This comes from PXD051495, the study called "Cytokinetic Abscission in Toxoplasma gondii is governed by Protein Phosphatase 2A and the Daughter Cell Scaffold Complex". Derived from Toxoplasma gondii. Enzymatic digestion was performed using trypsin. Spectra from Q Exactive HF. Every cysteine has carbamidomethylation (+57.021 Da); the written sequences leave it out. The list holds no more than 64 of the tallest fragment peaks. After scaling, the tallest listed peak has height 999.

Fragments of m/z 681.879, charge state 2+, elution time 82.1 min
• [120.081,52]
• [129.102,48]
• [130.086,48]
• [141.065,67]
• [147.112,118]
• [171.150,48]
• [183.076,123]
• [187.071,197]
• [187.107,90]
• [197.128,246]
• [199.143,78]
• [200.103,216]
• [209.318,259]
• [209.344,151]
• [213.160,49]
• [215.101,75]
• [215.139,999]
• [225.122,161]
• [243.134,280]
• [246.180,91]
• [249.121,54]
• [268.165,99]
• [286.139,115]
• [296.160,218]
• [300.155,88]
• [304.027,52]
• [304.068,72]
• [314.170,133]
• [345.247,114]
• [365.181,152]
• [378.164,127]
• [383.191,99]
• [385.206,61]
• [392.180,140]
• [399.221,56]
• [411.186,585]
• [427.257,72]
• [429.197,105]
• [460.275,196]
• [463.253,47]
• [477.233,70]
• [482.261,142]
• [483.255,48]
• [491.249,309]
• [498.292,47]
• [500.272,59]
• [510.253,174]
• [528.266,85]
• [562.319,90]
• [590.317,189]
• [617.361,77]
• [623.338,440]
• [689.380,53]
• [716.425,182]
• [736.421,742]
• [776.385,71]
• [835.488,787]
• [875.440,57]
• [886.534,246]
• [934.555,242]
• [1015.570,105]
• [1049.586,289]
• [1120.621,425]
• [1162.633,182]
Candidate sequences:
1) ELADVVLYDVVK [near certain, 99%]
Molecular formula: C63H103N13O20 | Intensity explained: 71% | Bonds covered: 11 of 11 | From protein: L-lactate dehydrogenase (LDH1, A0A125YWC9) | Protein positions: 32-43 | Species: Toxoplasma gondii | Measured neutral mass: 1361.743 Da
What each peak is:
• [120.081,52] [n/a]
• [129.102,48] [y1-H2O]
• [130.086,48] [y1-NH3]
• [141.065,67] [n/a]
• [147.112,118] [y1]
• [171.150,48] [int(VV-CO)]
• [183.076,123] [n/a]
• [187.071,197] [int(AD)]
• [187.107,90] [int(DV-CO)]
• [197.128,246] [n/a]
• [199.143,78] [int(VV)]
• [200.103,216] [n/a]
• [209.318,259] [n/a]
• [209.344,151] [n/a]
• [213.160,49] [int(VL)]
• [215.101,75] [int(DV)]
• [215.139,999] [a2]
• [225.122,161] [b2-H2O]
• [243.134,280] [b2]
• [246.180,91] [y2]
• [249.121,54] [n/a]
• [268.165,99] [n/a]
• [286.139,115] [int(ADV)]
• [296.160,218] [b3-H2O]
• [300.155,88] [int(LAD)]
• [304.027,52] [n/a]
• [304.068,72] [n/a]
• [314.170,133] [b3]
• [345.247,114] [y3]
• [365.181,152] [n/a]
• [378.164,127] [int(YDV)]
• [383.191,99] [n/a]
• [385.206,61] [int(ADVV)]
• [392.180,140] [int(LYD)]
• [399.221,56] [int(LADV)]
• [411.186,585] [b4-H2O]
• [427.257,72] [n/a]
• [429.197,105] [b4]
• [460.275,196] [y4]
• [463.253,47] [n/a]
• [477.233,70] [int(YDVV)]
• [482.261,142] [n/a]
• [483.255,48] [n/a]
• [491.249,309] [int(VLYD)]
• [498.292,47] [n/a]
• [500.272,59] [a5]
• [510.253,174] [b5-H2O]
• [528.266,85] [b5]
• [562.319,90] [n/a]
• [590.317,189] [n/a]
• [617.361,77] [y11++]
• [623.338,440] [y5]
• [689.380,53] [n/a]
• [716.425,182] [n/a]
• [736.421,742] [y6]
• [776.385,71] [n/a]
• [835.488,787] [y7]
• [875.440,57] [n/a]
• [886.534,246] [n/a]
• [934.555,242] [y8]
• [1015.570,105] [n/a]
• [1049.586,289] [y9]
• [1120.621,425] [y10]
• [1162.633,182] [n/a]